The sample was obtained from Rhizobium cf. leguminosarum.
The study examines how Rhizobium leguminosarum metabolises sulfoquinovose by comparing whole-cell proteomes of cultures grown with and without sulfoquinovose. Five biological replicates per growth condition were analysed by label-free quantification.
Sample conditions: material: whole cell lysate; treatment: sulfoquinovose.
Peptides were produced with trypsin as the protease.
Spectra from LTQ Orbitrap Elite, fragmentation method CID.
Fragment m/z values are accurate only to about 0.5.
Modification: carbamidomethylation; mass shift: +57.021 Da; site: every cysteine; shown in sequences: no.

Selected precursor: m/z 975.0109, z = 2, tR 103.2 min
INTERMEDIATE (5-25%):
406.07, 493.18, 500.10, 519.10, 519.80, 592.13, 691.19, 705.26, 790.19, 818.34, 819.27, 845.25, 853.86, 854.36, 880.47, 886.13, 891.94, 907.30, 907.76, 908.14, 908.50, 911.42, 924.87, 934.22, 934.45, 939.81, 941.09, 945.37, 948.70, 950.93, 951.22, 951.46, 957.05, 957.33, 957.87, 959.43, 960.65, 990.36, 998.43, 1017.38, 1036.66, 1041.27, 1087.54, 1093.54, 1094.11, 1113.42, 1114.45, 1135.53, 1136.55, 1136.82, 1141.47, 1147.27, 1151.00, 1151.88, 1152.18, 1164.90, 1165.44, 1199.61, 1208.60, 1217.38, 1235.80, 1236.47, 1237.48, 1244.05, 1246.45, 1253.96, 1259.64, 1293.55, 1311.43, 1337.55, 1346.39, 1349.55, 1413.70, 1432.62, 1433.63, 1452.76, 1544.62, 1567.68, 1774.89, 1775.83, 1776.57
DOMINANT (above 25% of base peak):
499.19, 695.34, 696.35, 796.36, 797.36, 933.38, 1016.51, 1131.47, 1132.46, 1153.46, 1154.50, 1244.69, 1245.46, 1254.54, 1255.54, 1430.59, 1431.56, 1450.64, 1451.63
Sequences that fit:
1. LEYIWLDGYTPVPNLR (0.99)
Modifications: none; Elemental formula: C93H137N21O25; Calculated mass: 1948.0094 Da; Intensity explained: 59%; Bonds covered: 11 of 15; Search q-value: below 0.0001; Precursor neutral mass: 1948.007 Da
Fragment matches:
b(3) 406.07
y(4) 499.19
y(4) 13C 500.10
b(4) 519.10
y(6) 695.34
y(6) 13C 696.35
b(5) 705.26
y(7) 796.36
y(7) 13C 797.36
b(6) 818.34
b(6) 13C 819.27
y(14)++ 853.86
b(7) 933.38
b(7) 13C 934.22
y(8) 959.43
b(8) 990.36
y(9)-H2O 998.43
y(9) 1016.51
y(9) 13C 1017.38
y(10)-H2O 1113.42
y(10) 1131.47
y(10) 13C 1132.46
b(9)-H2O 1135.53
b(9) 1153.46
b(9) 13C 1154.50
b(10)-H2O 1236.47
b(10)-H2O 13C 1237.48
y(11) 1244.69
b(10) 1254.54
b(10) 13C 1255.54
y(12)-NH3 1413.70
y(12) 1430.59
b(12) 1450.64
b(15) 1774.89
b(15) 13C 1775.83